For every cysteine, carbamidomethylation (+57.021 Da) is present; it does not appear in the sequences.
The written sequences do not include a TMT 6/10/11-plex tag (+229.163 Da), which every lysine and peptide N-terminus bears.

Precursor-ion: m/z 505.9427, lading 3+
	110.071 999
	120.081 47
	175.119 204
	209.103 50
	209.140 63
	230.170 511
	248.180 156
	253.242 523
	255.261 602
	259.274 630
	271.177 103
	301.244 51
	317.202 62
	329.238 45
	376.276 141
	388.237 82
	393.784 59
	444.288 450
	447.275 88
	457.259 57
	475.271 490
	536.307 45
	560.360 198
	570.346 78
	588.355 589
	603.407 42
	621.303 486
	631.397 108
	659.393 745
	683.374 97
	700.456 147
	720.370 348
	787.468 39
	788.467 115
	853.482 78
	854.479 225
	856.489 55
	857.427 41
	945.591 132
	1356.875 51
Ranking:
#1 SASLAHVN[Deamidated]SMLR	favoured, 80%
Fragment annotation: H immonium at 110.071 | b5+ at 659.393 | b4+ at 588.355 | tag ion at 230.170 | b3+ at 475.271 | y5+ at 621.303 | y6+ at 720.370 | y1+ at 175.119 | a4+ at 560.360 | a5+ at 631.397 | y2-NH3+ at 271.177 | a3+ at 447.275 | b2+ at 388.237 | b4-H2O+ at 570.346 | b1+ at 317.202 | b3-H2O+ at 457.259 | int AH at 209.103 | y7+ at 857.427

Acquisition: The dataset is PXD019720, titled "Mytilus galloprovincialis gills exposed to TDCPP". The sample material stems from Mytilus galloprovincialis. Gill proteins extracted in urea/thiourea/CHAPS, pooled (4 gills), acetone-precipitated, reduced, alkylated, trypsin-digested, TMT6plex-labelled, high-pH reversed-phase fractionated (8 fractions); nanoLC-MS/MS on an LTQ Orbitrap Elite. Conditions of this sample: run type: fraction series; material: gills; mixed conditions: control, solvent control (acetone) and TDCPP 10 µg/L at 7 and 28 days; extract: high pH reversed-phase peptide fraction; fraction: fraction 8. Proteolysis: trypsin. The mass spectrometer used for acquisition was LTQ Orbitrap Elite.